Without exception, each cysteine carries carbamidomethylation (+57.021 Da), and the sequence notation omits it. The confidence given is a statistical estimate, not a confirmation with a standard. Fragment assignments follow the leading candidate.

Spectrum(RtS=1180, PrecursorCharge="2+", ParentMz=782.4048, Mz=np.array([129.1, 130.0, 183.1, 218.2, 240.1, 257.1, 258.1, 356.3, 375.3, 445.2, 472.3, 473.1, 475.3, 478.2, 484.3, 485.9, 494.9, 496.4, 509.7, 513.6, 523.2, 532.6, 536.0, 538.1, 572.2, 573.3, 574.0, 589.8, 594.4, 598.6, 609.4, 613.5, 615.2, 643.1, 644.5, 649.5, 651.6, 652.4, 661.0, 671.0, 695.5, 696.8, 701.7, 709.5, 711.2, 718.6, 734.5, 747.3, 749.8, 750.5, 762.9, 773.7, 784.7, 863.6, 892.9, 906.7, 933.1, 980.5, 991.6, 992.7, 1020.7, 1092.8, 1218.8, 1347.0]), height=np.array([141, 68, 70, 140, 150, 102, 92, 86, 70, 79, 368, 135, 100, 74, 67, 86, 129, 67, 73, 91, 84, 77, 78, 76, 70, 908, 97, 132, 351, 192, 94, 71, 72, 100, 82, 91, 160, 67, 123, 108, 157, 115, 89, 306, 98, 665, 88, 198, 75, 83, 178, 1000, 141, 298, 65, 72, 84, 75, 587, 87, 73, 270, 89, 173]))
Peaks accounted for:
218.2  y2 +AK
573.3  y5 +PEE
1092.8  y9
472.3  b4
734.5  b6 +YV
863.6  b7 +E
991.6  b8 +K
496.4  b8(2+)
609.4  b10(2+) +PE
1347.0  b11 +E
709.5  b12(2+) +A
129.1  y1-H2O
538.1  y9-H2O(2+)
773.7  parent-H2O(2+)
473.1  b4 M+1
992.7  b8 M+1
Possible peptides:
#1 VRTDYVEKPEEAK, probability 95%
Molecular formula: C68H110N18O24 | Calculated mass: 1562.7940 Da | Mass error: +0.6 ppm | Intensity explained: 46% | Bonds covered: 7 of 12 | Species: Methylorubrum extorquens

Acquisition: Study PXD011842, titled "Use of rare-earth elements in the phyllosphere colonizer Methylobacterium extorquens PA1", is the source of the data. Sample source (organism): Methylorubrum extorquens PA1. Recorded for this sample: strain: PA1; material: bacterial cells. Proteolytic enzyme: trypsin. Tandem mass spectra were obtained on Orbitrap Fusion by means of HCD fragmentation. Fragment tolerance: 0.5 m/z.